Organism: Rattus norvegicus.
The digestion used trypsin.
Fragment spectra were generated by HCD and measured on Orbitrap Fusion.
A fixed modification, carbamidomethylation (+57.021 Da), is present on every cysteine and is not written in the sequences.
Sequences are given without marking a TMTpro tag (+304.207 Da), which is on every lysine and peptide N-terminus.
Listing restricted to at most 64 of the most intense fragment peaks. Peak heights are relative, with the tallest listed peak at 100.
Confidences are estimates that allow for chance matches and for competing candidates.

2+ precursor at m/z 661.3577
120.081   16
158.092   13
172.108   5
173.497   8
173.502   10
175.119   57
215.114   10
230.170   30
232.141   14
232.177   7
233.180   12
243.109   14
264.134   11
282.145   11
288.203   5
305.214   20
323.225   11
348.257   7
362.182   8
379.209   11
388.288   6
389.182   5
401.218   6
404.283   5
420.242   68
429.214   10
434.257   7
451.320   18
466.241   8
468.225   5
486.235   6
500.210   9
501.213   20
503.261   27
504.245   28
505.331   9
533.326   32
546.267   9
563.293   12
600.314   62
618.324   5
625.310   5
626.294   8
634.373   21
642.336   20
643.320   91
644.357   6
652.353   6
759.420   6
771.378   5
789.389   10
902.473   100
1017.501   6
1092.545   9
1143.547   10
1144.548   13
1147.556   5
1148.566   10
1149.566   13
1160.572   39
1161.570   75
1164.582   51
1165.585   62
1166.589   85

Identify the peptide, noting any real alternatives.
DLEPPSFGR
Match confidence: 99%

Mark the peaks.
immonium F (120.081), y_1-NH3 (158.092), y_1 (175.119), y_2-NH3 (215.114), y_2 (232.141), int PPS-H2O (264.134), int PPS (282.145), whole tag (305.214), y_3-NH3 (362.182), y_3 (379.209), int PSFG (389.182), b_1 (420.242), int PPSF (429.214), y_4 (466.241), int PPSFG (486.235), a_2 (505.331), b_2 (533.326), y_5-NH3 (546.267), y_5 (563.293), a_3 (634.373), y_6-H2O (642.336), y_6-NH3 (643.320), b_3-H2O (644.357), p-H2O^2+ (652.353), b_4 (759.420), y_7-H2O (771.378), y_7 (789.389), y_8 (902.473)

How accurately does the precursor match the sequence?
That is an error of +0.7 ppm, since the calculated m/z is 661.3572.